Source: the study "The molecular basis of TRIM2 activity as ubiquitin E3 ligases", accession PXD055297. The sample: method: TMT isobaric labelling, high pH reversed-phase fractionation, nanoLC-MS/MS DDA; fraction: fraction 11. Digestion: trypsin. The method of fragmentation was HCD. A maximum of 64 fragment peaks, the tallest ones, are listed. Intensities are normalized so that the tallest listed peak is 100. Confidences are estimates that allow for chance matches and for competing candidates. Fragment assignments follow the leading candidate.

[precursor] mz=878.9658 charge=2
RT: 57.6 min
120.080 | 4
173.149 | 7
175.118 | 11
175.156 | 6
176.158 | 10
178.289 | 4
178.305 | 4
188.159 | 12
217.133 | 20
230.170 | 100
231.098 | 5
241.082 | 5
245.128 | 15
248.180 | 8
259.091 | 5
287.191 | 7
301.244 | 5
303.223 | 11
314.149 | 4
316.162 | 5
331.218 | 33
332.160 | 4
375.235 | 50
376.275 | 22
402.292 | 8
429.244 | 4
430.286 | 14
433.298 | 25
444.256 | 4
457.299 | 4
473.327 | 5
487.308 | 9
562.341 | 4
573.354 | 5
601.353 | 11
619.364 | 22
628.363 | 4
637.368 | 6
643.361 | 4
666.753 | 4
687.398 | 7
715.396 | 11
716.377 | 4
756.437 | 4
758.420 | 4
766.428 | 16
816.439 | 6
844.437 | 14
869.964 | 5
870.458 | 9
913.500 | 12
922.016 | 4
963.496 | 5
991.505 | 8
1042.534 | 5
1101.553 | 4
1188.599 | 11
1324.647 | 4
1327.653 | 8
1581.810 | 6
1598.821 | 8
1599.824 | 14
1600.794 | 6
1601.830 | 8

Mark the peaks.
376.275 -> y1 +K[+229.1629], 433.298 -> y2 +G, 562.341 -> y3 +E, 619.364 -> y4 +G, 766.428 -> y5 +F, 913.500 -> y6 +F, 1042.534 -> y7 +E, 1327.653 -> y10 +GNN, 331.218 -> b1 +[+229.1629]-T, 430.286 -> b2 +V, 487.308 -> b3 +G, 601.353 -> b4 +N, 715.396 -> b5 +N, 844.437 -> b6 +E, 991.505 -> b7 +F, 1324.647 -> b10 +FGE, 303.223 -> a1, 402.292 -> a2, 573.354 -> a4, 687.398 -> a5, 816.439 -> a6, 869.964 -> precursor-H2O++, 870.458 -> precursor-NH3++, 120.080 -> Imm-F, 230.170 -> intact tag

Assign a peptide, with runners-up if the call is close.
[+229.1629]-TVGNNEFFGEGK[+229.1629]
How sure: confident, 99%

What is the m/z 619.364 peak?
The peak at m/z 619.364 is assigned to y4, which represents the last 4 residues (GEGK), charge 1+.

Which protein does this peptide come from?
Double-stranded RNA-binding protein Staufen homolog 2 (STAU2, Q9NUL3, Homo sapiens), residues 151 to 162 (not unique: other genes encoding it, 1).